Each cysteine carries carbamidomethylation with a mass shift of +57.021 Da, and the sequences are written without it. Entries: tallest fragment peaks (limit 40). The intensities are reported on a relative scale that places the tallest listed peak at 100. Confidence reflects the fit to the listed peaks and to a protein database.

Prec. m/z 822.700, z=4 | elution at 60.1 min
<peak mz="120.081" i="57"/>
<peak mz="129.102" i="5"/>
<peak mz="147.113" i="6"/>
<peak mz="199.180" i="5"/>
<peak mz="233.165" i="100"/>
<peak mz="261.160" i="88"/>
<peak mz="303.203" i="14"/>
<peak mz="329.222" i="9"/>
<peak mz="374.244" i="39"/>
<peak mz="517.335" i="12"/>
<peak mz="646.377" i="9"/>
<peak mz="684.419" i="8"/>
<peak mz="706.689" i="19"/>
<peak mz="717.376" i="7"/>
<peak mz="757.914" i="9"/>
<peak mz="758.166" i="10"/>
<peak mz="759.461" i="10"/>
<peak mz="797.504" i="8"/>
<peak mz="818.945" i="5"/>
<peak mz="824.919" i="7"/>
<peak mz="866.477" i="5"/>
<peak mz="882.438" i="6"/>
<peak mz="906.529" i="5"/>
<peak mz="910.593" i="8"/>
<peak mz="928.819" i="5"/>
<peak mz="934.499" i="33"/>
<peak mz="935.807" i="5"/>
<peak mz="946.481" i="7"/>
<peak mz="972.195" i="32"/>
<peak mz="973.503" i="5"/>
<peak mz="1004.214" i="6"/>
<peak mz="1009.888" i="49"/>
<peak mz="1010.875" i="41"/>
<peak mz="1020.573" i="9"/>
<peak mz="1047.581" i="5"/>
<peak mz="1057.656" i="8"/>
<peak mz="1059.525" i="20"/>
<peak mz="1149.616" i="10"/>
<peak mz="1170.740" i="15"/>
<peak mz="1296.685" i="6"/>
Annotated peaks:
mz,ion
120.081,imm(F)
129.102,y1-H2O
147.113,y1
233.165,a2
261.160,b2
303.203,y3
374.244,b3
517.335,y5
646.377,y6
706.689,y18+++
717.376,y12++
759.461,y7
824.919,y14++
882.438,y15++
906.529,y8
910.593,b8
934.499,y24+++
946.481,y16++
972.195,y25+++
1009.888,y26+++
1020.573,y9
1047.581,y27+++
1057.656,b9
1059.525,y18++
1149.616,y10
1170.740,b10
1296.685,y11
ID: FLLLGLRPFIPEKDSQHFENFLETIGVK
How sure: 0.99
Modifications: none | Chemical formula: C156H239N37O41 | Intensity explained: 83% | Backbone bonds with an ion: 20 of 27 | From protein: Cerebral cavernous malformations 2 protein (CCM2, Q9BSQ5) | Residues: 348-375 | Species: Homo sapiens | Residues whose order the peaks leave open: G5-P8, P11-E12, S15-Q16, T24-I25, G26-V27

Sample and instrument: The sample was obtained from Homo sapiens. Digestion of the proteins employed trypsin. Fragmentation mode: HCD.